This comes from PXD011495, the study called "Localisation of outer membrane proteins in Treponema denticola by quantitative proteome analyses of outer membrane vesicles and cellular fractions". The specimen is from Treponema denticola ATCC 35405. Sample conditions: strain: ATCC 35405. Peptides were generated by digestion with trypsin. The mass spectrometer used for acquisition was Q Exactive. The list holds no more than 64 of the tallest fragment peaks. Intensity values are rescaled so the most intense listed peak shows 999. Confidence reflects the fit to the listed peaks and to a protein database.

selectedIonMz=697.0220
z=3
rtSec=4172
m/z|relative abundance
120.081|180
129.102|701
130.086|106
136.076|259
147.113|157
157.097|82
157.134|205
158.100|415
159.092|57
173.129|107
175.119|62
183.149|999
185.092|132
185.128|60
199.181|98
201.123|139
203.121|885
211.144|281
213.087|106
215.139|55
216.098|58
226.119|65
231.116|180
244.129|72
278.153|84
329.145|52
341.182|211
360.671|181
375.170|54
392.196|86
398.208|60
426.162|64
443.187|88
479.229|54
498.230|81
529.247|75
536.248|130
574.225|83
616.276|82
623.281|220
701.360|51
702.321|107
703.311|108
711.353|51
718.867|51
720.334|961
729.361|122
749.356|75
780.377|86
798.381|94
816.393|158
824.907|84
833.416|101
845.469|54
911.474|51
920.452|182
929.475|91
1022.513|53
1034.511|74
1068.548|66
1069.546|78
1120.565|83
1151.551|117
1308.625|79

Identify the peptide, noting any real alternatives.
MVPIPDKGMSISLPSGSNMK (prob. 0.99)

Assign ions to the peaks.
147.113 [y1]; 278.153 [y2]; 392.196 [y3]; 479.229 [y4]; 536.248 [y5]; 623.281 [y6]; 720.334 [y7]; 360.671 [y7++]; 833.416 [y8]; 920.452 [y9]; 1120.565 [y11]; 1308.625 [y13]; 718.867 [y14++]; 824.907 [y16++]; 231.116 [b2]; 129.102 [y1-H2O]; 130.086 [y1-NH3]; 375.170 [y3-NH3]; 702.321 [y7-H2O]; 703.311 [y7-NH3]; 816.393 [y8-NH3]; 203.121 [a2]; 157.097 [internal-PS-CO]; 173.129 [internal-SI-CO]; 183.149 [internal-PI-CO]; 185.092 [internal-PS]; 201.123 [internal-SI]; 211.144 [internal-PI]; 213.087 [internal-PD]; 244.129 [internal-DK]; 329.145 [internal-PSGS]; 341.182 [internal-PDK]; 443.187 [internal-PSGSN]; 529.247 [internal-PDKGM]; 574.225 [internal-PSGSNM]; 616.276 [internal-PDKGMS]